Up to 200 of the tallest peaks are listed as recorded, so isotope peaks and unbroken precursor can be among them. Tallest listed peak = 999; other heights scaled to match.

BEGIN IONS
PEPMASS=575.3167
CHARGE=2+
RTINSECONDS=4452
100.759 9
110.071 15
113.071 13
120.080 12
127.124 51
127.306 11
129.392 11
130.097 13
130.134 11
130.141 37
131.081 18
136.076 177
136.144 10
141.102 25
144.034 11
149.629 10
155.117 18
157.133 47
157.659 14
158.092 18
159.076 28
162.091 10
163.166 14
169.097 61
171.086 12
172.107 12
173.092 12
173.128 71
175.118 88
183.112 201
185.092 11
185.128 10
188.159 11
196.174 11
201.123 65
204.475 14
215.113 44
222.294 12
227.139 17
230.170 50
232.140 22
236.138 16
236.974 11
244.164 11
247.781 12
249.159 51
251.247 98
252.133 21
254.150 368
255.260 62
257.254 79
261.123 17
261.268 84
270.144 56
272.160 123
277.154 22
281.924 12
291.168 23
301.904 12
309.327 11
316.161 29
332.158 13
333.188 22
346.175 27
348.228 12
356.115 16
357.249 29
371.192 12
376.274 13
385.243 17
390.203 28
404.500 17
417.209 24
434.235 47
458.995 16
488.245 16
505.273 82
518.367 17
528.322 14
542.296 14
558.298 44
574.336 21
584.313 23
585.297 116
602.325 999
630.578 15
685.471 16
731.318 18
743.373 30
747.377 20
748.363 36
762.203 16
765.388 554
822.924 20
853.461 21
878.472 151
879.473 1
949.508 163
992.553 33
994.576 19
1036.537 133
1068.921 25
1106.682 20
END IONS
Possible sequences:
1) LSALYPATTGR [99%]
Calculated monoisotopic mass: 1148.6190 Da; Precursor mass error: -0.1 ppm; Explained intensity: 77%; Cleavages seen: 10 of 10; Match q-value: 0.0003; Species: Mytilus galloprovincialis; Observed mass: 1148.619 Da
Fragment assignments: y1 +R 175.118 | y2 +G 232.140 | y3 +T 333.188 | y4 +T 434.235 | y5 +A 505.273 | y6 +P 602.325 | y7 +Y 765.388 | y8 +L 878.472 | y9 +A 949.508 | y10 +S 1036.537 | b2 +LS 201.123 | b3 +A 272.160 | b4 +L 385.243 | y1-NH3 158.092 | y2-NH3 215.113 | y3-NH3 316.161 | y4-NH3 417.209 | y5-NH3 488.245 | y6-H2O 584.313 | y6-NH3 585.297 | y7-H2O 747.377 | y7-NH3 748.363 | b2-H2O 183.112 | b3-H2O 254.150 | a2 173.128 | a3 244.164 | a4 357.249 | int(SA-CO) 131.081 | int(PA-CO) 141.102 | int(AL-CO) 157.133 | int(SA) 159.076 | int(PA) 169.097 | int(AT) 173.092 | int(AL) 185.128 | int(LY-CO) 249.159 | int(PAT-H2O) 252.133 | int(YP) 261.123 | int(PAT) 270.144 | int(LY) 277.154 | int(YPA) 332.158 | int(PATT) 371.192 | Y immonium 136.076 | reporter ion 127.124 | reporter ion 130.134 | reporter ion 130.141 | y8 13C 879.473

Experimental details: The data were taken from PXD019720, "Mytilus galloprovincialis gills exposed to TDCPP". Sample organism: Mytilus galloprovincialis. Sample details: run type: fraction series; material: gills; mixed conditions: control, solvent control (acetone) and TDCPP 10 µg/L at 7 and 28 days; extract: high pH reversed-phase peptide fraction; fraction: fraction 3. Proteins were digested with trypsin. What were the spectra measured on? LTQ Orbitrap Elite.